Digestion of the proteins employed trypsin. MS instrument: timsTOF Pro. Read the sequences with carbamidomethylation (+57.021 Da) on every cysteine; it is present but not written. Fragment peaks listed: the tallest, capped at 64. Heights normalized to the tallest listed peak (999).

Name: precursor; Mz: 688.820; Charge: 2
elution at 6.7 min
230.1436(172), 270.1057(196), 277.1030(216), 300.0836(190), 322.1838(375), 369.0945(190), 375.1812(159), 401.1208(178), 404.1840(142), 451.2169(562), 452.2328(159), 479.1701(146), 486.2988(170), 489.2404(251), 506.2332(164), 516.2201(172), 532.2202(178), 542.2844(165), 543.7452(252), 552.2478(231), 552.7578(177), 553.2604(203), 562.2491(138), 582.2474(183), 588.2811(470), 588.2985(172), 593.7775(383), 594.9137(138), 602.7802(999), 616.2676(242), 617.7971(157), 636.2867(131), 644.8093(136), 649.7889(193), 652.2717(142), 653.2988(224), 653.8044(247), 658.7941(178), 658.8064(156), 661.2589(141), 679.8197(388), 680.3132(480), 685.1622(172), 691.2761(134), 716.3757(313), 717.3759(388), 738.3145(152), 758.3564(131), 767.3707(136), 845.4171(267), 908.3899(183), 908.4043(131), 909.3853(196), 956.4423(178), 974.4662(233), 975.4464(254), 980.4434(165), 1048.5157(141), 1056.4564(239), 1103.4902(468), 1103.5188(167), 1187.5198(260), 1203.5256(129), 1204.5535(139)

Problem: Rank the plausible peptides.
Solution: ATTEEEKHEFR [very high, 99%]

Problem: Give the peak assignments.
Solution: 322.18 (y2); 588.28 (y4); 716.38 (y5); 845.42 (y6); 974.47 (y7); 1103.49 (y8); 552.25 (y8²⁺); 1204.55 (y9); 602.78 (y9²⁺); 653.30 (y10²⁺); 532.22 (b5); 661.26 (b6); 956.44 (y7-H2O); 543.75 (y8-NH3²⁺); 1187.52 (y9-NH3); 593.78 (y9-H2O²⁺); 908.40 (b8-H2O); 909.39 (b8-NH3); 679.82 (precursor-H2O²⁺); 680.31 (precursor-NH3²⁺); 653.80 (y10²⁺+i)

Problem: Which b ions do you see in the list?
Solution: b5 and b6.